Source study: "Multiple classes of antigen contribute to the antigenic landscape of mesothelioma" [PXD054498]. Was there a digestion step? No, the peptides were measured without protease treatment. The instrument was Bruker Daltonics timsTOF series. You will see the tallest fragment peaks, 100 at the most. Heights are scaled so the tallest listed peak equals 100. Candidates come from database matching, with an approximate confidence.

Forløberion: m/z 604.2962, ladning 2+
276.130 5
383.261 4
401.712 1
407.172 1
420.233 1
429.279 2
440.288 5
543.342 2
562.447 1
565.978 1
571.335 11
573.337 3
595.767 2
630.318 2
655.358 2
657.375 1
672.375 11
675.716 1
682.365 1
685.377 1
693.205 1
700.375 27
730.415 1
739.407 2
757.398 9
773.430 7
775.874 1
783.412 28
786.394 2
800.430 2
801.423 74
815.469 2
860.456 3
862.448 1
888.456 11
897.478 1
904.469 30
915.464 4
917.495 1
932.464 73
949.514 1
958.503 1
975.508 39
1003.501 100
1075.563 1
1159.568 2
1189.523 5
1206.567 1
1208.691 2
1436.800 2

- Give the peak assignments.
  276.13	y2
407.17	y3
571.34	b5
700.38	b6
801.42	b7
932.46	b8
1003.50	b9
682.37	b6-H2O
783.41	b7-H2O
543.34	a5
672.38	a6
773.43	a7
904.47	a8
975.51	a9

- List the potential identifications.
  #1 RLLGMETMAW 99%

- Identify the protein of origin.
  Complement C2 (C2, P06681), residues 355 to 364.

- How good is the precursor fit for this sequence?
  From the calculated m/z, 604.3017, an error of -9.2 ppm follows.

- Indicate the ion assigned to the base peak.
  m/z 1003.501 is b9: the first 9 residues (RLLGMETMA), charge 1+.

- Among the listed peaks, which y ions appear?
  y2 and y3.